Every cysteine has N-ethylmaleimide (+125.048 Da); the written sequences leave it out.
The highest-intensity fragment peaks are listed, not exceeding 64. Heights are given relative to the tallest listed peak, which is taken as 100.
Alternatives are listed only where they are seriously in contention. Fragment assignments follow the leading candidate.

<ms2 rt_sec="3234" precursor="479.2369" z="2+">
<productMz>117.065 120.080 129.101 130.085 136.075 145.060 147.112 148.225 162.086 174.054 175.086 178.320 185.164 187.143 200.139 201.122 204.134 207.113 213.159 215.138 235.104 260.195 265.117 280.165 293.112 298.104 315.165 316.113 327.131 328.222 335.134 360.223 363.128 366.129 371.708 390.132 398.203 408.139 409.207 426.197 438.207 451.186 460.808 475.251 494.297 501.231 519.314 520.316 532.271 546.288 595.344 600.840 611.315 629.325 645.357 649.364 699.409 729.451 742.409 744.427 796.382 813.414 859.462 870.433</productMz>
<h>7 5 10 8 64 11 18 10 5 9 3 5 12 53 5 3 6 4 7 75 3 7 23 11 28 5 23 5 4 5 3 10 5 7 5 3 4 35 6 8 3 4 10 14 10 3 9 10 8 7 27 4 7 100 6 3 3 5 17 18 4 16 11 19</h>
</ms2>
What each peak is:
- y1+, 147.11
- y2+, 260.20
- y4+, 494.30
- y5+, 595.34
- y6+, 813.41
- y7+, 870.43
- b2+, 145.06
- b3+, 363.13
- y1-H2O+, 129.10
- y1-NH3+, 130.09
- y6-NH3+, 796.38
- y6-H2O++, 398.20
- a2+, 117.07
- a3+, 335.13
- immonium F, 120.08
Potential peptides:
1. SGW(+31.99)TSFLK, 90%
Calculated monoisotopic mass: 956.4603 Da
Mass error: -1.1 ppm
Intensity explained: 18%
Backbone bonds with an ion: 6 of 7
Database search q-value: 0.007
Measured neutral mass: 956.459 Da

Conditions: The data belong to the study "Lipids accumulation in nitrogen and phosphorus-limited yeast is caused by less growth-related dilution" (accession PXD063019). The study's record names Yarrowia lipolytica and Rhodotorula toruloides. Sample conditions: strain: IFO0880; material: cells; method: label-free data-dependent acquisition, Orbitrap Fusion Lumos. Cleaved with trypsin. Fragmentation was done with HCD.